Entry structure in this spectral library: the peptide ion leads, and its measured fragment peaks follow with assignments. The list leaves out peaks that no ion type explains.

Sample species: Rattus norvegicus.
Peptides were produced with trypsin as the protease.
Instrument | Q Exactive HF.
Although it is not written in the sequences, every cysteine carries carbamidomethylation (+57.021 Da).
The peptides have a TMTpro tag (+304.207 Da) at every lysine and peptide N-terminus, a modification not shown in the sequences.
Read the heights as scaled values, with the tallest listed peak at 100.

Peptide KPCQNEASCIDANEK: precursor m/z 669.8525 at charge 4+
305.214,12 [intact tag];
451.320,47 [y1];
580.362,22 [y2];
677.379,11 [y3-NH3];
694.406,24 [y3];
737.516,70 [b1];
765.443,12 [y4];
863.443,15 [y5-NH3];
880.470,17 [y5];
994.600,19 [b3];
1122.659,33 [b4];
1236.701,44 [b5];
1337.748,12 [a6];
1365.744,100 [b6];
1436.782,61 [b7];
1495.823,14 [a8];
1505.802,35 [b8-H2O];
1523.814,42 [b8];
1655.849,22 [a9];
1665.829,17 [b9-H2O];
1683.843,21 [b9]
Conf.: 0.99

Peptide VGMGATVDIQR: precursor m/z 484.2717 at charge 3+
173.128,23 [int(TV-CO)];
175.119,24 [y1];
183.113,4 [int(TV-H2O)];
201.123,10 [int(TV)];
286.151,13 [y2-NH3];
303.178,10 [y2];
305.214,14 [intact tag];
316.150,5 [int(TVD)];
376.288,9 [a1];
416.262,46 [y3];
461.304,86 [b2];
514.262,6 [y4-NH3];
531.288,100 [y4];
564.350,11 [a3];
592.345,33 [b3];
630.357,49 [y5];
649.366,86 [b4];
692.409,11 [a5];
720.404,32 [b5];
731.405,46 [y6];
784.430,10 [y7-H2O];
802.442,6 [y7];
803.441,19 [b6-H2O];
821.451,12 [b6];
841.452,23 [y8-H2O];
859.463,17 [y8]
Conf.: 0.99

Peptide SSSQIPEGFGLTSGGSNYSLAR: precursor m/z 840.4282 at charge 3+
120.081,7 [imm. F];
175.119,6 [y1];
199.108,5 [int(PE-CO)];
227.103,11 [int(PE)];
284.124,20 [int(PEG)];
431.193,4 [int(PEGF)];
446.272,5 [y4];
479.279,4 [b2];
488.214,6 [int(PEGFG)];
548.300,4 [b3-H2O];
566.310,7 [b3];
601.298,4 [int(PEGFGL)];
666.374,10 [a4];
676.359,9 [b4-H2O];
694.369,76 [b4];
723.379,4 [y6];
779.458,15 [a5];
807.453,100 [b5];
810.411,6 [y7];
867.432,13 [y8];
924.453,35 [y9];
993.470,4 [y10-H2O];
1011.486,42 [y10];
1033.549,6 [b7];
1090.569,9 [b8];
1094.520,5 [y11-H2O];
1112.534,54 [y11];
1225.618,9 [y12];
1237.638,4 [b9];
1264.627,5 [y13-H2O];
1282.640,26 [y13];
1294.661,5 [b10];
1429.708,5 [y14];
1486.729,10 [y15];
1694.812,7 [y17-H2O];
1712.824,21 [y17]
Conf.: 0.99

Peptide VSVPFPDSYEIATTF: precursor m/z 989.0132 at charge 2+
136.076,14 [imm. Y];
185.092,6 [int(PD-CO)];
203.102,5 [int(TT)];
213.087,7 [int(PD)];
267.134,6 [y2];
282.108,11 [int(PDS-H2O)];
293.113,4 [int(YE)];
300.119,12 [int(PDS)];
380.145,3 [int(SYE)];
404.283,11 [b1];
457.208,5 [int(PFPD)];
463.182,3 [int(PDSY)];
491.315,15 [b2];
562.388,8 [a3];
572.372,12 [b3-H2O];
590.383,64 [b3];
592.224,22 [int(PDSYE)];
687.436,7 [b4];
705.309,4 [int(PDSYEI)];
806.509,10 [a5];
834.504,100 [b5];
1046.584,11 [b7];
1115.605,15 [b8-H2O];
1133.615,18 [b8];
1278.668,6 [b9-H2O];
1296.680,4 [b9];
1425.722,13 [b10]
Conf.: 0.99

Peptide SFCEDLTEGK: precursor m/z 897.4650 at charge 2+
305.214,9 [intact tag];
392.246,11 [b1];
451.320,6 [y1];
508.341,18 [y2];
539.315,5 [b2];
671.348,11 [a3];
699.345,5 [b3];
738.431,14 [y4];
828.387,7 [b4];
851.515,16 [y5];
943.415,33 [b5];
966.541,7 [y6];
1056.499,14 [b6];
1095.584,4 [y7];
1157.546,9 [b7];
1255.615,6 [y8];
1268.577,4 [b8-H2O];
1286.588,11 [b8];
1343.609,4 [b9];
1402.685,4 [y9];
1793.921,100 [p]
Conf.: 0.99